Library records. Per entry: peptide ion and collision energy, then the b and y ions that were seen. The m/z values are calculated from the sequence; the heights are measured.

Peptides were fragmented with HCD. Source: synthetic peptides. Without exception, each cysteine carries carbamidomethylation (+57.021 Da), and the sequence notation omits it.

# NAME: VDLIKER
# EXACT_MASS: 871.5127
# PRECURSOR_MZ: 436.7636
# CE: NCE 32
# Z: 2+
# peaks
	175.119  84 y1
	215.103  46 b2
	273.174  6 y4 2+
	304.162  20 y2
	328.187  16 b3
	329.716  31 y5 2+
	387.229  49 y6 2+
	432.257  100 y3
	545.341  100 y4
	658.425  77 y5
	773.452  87 y6

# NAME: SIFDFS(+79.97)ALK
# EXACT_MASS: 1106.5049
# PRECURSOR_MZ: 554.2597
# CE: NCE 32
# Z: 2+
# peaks
	147.113  26 y1
	201.123  87 b2
	331.234  23 y3
	454.202  14 y7 2+
	645.301  20 y5
	760.328  40 y6
	907.396  100 y7

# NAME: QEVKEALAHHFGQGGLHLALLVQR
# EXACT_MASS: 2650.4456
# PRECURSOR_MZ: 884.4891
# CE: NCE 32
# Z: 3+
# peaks
	175.119  69 y1
	258.108  83 b2
	475.301  33 y8 2+
	515.330  31 y4
	628.414  40 y5
	699.451  100 y6
	754.938  45 y14 2+
	812.535  81 y7
	823.468  79 y15 2+
	891.997  43 y16 2+
	927.516  31 y17 2+
	949.594  81 y8
	1019.576  52 y19 2+
	1084.098  69 y20 2+
	1148.145  45 y21 2+
	1176.721  50 y11
	1197.679  26 y22 2+
	1361.801  83 y13
	1508.870  71 y14

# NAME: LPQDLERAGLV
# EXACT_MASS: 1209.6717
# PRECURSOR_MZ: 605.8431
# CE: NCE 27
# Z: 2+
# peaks
	118.086  2 y1
	211.144  6 b2
	231.170  2 y2
	339.203  2 b3
	454.230  4 b4
	490.762  8 b9 2+
	500.775  4 y9 2+
	515.330  3 y5
	547.304  13 b10 2+
	549.301  100 y10 2+
	567.314  2 b5
	644.373  7 y6
	696.356  1 b6
	757.457  7 y7
	872.484  16 y8
	980.516  4 b9
	1000.542  20 y9
	1093.600  2 b10
	1097.595  5 y10

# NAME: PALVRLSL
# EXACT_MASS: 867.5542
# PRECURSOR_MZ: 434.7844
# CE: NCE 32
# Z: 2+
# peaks
	132.102  3 y1
	169.097  30 b2
	219.134  2 y2
	269.179  3 b5 2+
	282.181  5 b3
	488.319  7 y4
	537.351  2 b5
	587.388  33 y5
	700.472  71 y6
	737.467  2 b7
	771.509  100 y7

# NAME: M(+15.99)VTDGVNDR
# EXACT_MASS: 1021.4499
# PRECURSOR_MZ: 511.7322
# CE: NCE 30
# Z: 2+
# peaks
	175.119  11 y1
	247.111  28 b2
	290.146  2 y2
	348.159  9 b3
	388.680  1 y7 2+
	404.189  12 y3
	463.186  2 b4
	520.207  1 b5
	560.279  32 y5
	675.306  31 y6
	776.353  100 y7
	875.422  9 y8

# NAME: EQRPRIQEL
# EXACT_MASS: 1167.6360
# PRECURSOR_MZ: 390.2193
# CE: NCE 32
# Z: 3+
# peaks
	132.102  50 y1
	258.108  4 b2
	334.185  41 b5 2+
	390.727  41 b6 2+
	414.210  9 b3
	454.757  100 b7 2+
	456.275  2 y7 2+
	511.262  9 b4
	519.278  45 b8 2+
	667.363  2 b5
	755.441  3 y6
	780.448  2 b6
	908.506  2 b7

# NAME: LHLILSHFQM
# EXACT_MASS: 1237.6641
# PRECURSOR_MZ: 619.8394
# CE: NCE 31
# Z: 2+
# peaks
	150.058  11 y1
	251.150  100 b2
	278.117  9 y2
	364.234  43 b3
	407.750  15 b7 2+
	425.185  4 y3
	477.318  10 b4
	481.285  7 b8 2+
	545.314  18 b9 2+
	562.244  11 y4
	563.297  27 y9 2+
	590.402  4 b5
	649.276  14 y5
	677.434  5 b6
	762.360  12 y6
	814.493  5 b7
	875.444  23 y7
	961.562  6 b8
	988.528  40 y8

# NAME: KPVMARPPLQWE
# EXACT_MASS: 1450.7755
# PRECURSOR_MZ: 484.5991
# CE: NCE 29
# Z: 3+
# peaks
	148.060  32 y1
	226.155  4 b2
	325.223  3 b3
	334.140  18 y2
	342.205  3 b6 2+
	390.731  4 b7 2+
	439.257  3 b8 2+
	456.264  2 b4
	495.799  27 b9 2+
	559.829  100 b10 2+
	652.868  19 b11 2+
	683.402  1 b6
	1118.650  3 b10

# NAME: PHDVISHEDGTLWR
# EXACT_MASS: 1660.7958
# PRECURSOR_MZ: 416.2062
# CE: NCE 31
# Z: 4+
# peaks
	175.119  20 y1
	235.119  25 b2
	237.645  4 y3 2+
	350.146  14 b3
	361.198  100 y2
	393.698  6 b7 2+
	449.214  16 b4
	458.220  6 b8 2+
	474.282  30 y3
	507.244  3 y8 2+
	515.733  10 b9 2+
	544.244  20 b10 2+
	550.760  2 y9 2+
	562.298  3 b5
	594.768  5 b11 2+
	632.352  1 y5
	649.330  3 b6
	747.378  2 y6
	786.389  1 b7
	876.421  2 y7

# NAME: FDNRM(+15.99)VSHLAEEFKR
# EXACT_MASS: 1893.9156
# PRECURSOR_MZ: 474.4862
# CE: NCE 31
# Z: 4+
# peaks
	175.119  49 y1
	225.645  100 y3 2+
	263.103  17 b2
	267.127  5 b4 2+
	290.166  8 y4 2+
	303.214  42 y2
	335.152  2 b8 3+
	340.645  12 b5 2+
	343.854  22 y8 3+
	354.687  8 y5 2+
	372.865  9 y9 3+
	390.206  28 y6 2+
	396.526  5 b10 3+
	433.695  8 b7 2+
	446.748  48 y7 2+
	450.282  40 y3
	502.224  31 b8 2+
	506.933  3 y12 3+
	515.277  63 y8 2+
	533.247  5 b4
	544.947  48 y13 3+
	558.793  35 y9 2+
	579.325  25 y4
	583.290  92 y14 3+
	594.285  15 b10 2+
	608.328  5 y10 2+
	658.806  20 b11 2+
	680.282  6 b5
	708.367  29 y5
	723.328  12 b12 2+
	779.405  57 y6
	866.383  8 b7
	892.489  22 y7
	1003.441  2 b8

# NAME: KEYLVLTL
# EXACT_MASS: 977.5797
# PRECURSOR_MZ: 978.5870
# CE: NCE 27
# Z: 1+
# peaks
	233.150  2 y2
	258.145  13 b2
	421.208  12 b3
	534.292  37 b4
	633.361  99 b5
	721.449  3 y6
	746.445  100 b6
	847.492  75 b7

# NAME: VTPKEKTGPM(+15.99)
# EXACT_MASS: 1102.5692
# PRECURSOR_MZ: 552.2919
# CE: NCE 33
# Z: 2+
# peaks
	166.053  14 y1
	201.123  11 b2
	263.106  10 y2
	320.127  2 y3
	403.707  5 y7 2+
	421.175  3 y4
	452.234  100 y8 2+
	502.758  15 y9 2+
	549.270  3 y5
	678.313  16 y6
	806.408  7 y7
	903.460  23 y8